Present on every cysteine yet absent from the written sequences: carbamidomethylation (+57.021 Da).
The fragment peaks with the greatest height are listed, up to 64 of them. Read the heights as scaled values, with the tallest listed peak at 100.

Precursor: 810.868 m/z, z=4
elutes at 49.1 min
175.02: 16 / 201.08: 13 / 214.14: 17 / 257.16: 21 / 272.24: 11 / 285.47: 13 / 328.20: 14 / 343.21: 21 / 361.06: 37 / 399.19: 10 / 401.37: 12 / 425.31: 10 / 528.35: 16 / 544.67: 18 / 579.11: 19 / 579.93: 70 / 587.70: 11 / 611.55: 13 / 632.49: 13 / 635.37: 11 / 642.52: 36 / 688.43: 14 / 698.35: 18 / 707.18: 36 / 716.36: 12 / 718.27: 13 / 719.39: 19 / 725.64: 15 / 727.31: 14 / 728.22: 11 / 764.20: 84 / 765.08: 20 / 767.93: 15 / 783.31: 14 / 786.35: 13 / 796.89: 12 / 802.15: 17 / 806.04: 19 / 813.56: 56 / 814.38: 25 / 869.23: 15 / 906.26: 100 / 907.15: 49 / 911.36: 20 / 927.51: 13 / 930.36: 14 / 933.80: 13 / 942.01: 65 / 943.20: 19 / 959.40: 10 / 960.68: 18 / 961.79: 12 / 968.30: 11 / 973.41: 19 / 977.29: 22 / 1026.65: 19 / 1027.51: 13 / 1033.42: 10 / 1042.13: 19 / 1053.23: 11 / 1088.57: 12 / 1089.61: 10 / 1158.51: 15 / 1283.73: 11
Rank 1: SGSEPTEDGLDAEAAGQVNEGTVDEGHYHLR
Estimated probability: 0.90
Elemental formula: C133H202N40O55
Monoisotopic mass: 3239.4239 Da
Explained intensity: 34%
Bond coverage: 10 of 30
Protein match: KaiB domain protein (Mchl_4477, B7KP01)
Taxon: Methylorubrum extorquens
Neutral mass: 3239.443 Da
Stretches of unproven order: S1-E4, P5-E7, D8-L10, A12-E13, G16-E20, G21-D24, E25-Y28, H29-L30
Matched peaks: 175.02 y1, 214.14 b3-H2O, 361.06 b4, 425.31 y3, 642.52 y11++, 688.43 b7, 764.20 y13++ or y6-H2O, 813.56 y23+++ or y14++, 906.26 y16++, 911.36 y7, 973.41 b10, 977.29 y18++, 1088.57 b11, 1089.61 b11 isotope, 1283.73 y11

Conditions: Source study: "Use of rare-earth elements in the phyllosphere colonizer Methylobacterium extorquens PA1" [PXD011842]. Sample organism: Methylorubrum extorquens PA1. The sample: strain: PA1; material: bacterial cells. The sample was digested using trypsin. The spectra come from Orbitrap Fusion, and fragmentation was by HCD. Low-resolution MS/MS; allow 0.5 m/z on fragment masses.